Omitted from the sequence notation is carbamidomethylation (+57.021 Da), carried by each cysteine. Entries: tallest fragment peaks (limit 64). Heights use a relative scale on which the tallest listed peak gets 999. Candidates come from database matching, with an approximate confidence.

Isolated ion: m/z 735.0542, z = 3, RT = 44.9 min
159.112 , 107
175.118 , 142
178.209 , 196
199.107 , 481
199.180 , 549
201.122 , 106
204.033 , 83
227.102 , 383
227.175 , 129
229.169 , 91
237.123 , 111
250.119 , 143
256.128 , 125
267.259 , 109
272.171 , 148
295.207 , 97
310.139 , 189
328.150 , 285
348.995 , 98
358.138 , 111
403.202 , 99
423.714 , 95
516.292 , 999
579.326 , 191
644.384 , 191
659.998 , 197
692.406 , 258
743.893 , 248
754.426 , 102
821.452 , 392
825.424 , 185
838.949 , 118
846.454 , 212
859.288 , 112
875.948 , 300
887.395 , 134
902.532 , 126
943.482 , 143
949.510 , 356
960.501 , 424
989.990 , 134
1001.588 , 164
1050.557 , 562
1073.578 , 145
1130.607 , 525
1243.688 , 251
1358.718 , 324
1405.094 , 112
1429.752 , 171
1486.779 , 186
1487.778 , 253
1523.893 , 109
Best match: ILPETYGADLGINW[Oxidation]KPFPR
Certainty: probable
Mods: oxidation on W14
Chemical formula: C104H155N25O28
Theoretical neutral mass: 2202.1473 Da
Intensity explained: 60%
Cleavages seen: 15 of 18
Source protein: TonB-dependent receptor (Fjoh_3901, A5FD15)
Position in protein: 533-551
Order not shown by the fragments: P3-E4, P16-F17
Peak labels: y1 at 175.118, internal-PE-CO at 199.107, a2 at 199.180, internal-PE at 227.102, b2 at 227.175, y2 at 272.171, internal-PET-H2O at 310.139, internal-PET at 328.150, y4 at 516.292, y5 at 644.384, y13^2 at 743.893, y14^2 at 825.424, y6 at 846.454, y15^2 at 875.948, y7-NH3 at 943.482, y7 at 960.501, y8 at 1073.578, y9 at 1130.607, y10 at 1243.688, y11 at 1358.718, y12 at 1429.752, y13 at 1486.779, y13 iso1 at 1487.778

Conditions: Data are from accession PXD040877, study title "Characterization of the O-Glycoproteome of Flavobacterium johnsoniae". Sample from Flavobacterium johnsoniae UW101. Cells fractionated into membrane, soluble and culture fluid; SDS-PAGE, 12 gel bands excised, in-gel trypsin digestion; label-free LC-MS/MS on Orbitrap Fusion Lumos. Sample details: strain: UW101; extract: SDS-PAGE gel bands, trypsin digest. Digestion enzyme: trypsin. The experiment used Orbitrap Fusion Lumos as its mass spectrometer.